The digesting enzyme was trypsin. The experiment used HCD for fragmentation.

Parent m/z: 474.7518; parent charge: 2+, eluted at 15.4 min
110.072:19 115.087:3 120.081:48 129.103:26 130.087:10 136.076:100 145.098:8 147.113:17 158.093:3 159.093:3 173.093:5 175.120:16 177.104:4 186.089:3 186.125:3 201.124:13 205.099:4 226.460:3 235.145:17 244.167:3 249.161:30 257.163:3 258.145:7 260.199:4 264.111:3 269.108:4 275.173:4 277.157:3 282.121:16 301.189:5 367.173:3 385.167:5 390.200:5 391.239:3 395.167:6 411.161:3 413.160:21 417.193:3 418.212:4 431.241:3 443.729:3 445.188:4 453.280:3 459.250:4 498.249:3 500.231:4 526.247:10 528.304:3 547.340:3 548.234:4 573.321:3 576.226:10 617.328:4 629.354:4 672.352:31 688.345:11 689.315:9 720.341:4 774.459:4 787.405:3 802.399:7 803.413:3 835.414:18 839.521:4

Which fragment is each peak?
147.113 -> y1, 260.199 -> y2, 391.239 -> y3, 528.304 -> y4, 672.352 -> y6, 835.414 -> y7, 418.212 -> y7²⁺, 277.157 -> b2, 689.315 -> b6, 802.399 -> b7, 129.103 -> y1-H2O, 130.087 -> y1-NH3, 249.161 -> a2, 264.111 -> internal GSH-H2O, 269.108 -> internal HM, 282.121 -> internal GSH, 413.160 -> internal GSHM, 445.188 -> internal YGSH, 110.072 -> imm(H), 136.076 -> imm(Y)

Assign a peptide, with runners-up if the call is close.
LYGSHMIK, probability 0.98